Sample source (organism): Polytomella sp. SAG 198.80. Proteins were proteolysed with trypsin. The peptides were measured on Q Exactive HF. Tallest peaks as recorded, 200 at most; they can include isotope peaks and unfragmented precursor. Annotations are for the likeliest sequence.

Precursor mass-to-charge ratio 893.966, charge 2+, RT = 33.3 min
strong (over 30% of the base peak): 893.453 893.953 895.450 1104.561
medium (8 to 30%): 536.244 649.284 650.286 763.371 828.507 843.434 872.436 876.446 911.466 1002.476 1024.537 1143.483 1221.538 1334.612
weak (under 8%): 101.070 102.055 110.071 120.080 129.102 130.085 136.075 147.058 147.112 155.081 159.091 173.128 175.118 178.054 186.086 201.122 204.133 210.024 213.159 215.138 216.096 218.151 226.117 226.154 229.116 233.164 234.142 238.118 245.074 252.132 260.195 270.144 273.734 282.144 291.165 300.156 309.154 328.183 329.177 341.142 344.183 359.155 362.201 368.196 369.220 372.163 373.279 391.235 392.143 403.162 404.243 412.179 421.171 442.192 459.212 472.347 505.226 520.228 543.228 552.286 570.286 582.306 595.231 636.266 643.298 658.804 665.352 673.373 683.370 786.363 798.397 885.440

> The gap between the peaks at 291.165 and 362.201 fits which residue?
A gap of 71.036 fits alanine (A), residue mass 71.037.

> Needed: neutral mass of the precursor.
1785.917 Da, which is the difference m/z − 1.00728 multiplied by 2.

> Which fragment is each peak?
147.112 y1 +K; 204.133 y2 +G; 291.165 y3 +S; 362.201 y4 +A; 536.244 y5 +C(+71.04); 650.286 y6 +N; 763.371 y7 +L; 876.446 y8 +I; 1104.561 y10 +DL; 673.373 y12(2+) +KL; 843.434 y16(2+); 270.144 b3 +TPA; 442.192 b5 +GD; 570.286 b6 +K; 683.370 b7 +L; 798.397 b8 +D; 911.466 b9 +L; 129.102 y1-18; 130.085 y1-17; 252.132 b3-18; 309.154 b4-18; 665.352 b7-18; 885.440 parent-17(2+); 201.122 internal LD-28; 216.096 internal ASG; 226.117 internal PAG; 229.116 internal LD; 341.142 internal PAGD

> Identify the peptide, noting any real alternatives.
TPAGDKLDLILNC(+71.04)ASGK
Probability correct: 90%
Competing matches: none found

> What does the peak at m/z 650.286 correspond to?
The ion y6 accounts for m/z 650.286: the last 6 residues (NCASGK), charge 1+.

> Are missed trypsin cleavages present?
The missed-cleavage count is 1, with no cut after K6.

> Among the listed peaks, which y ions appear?
y1, y2, y3, y4, y5, y6, y7, y8, y10, y12 and y16.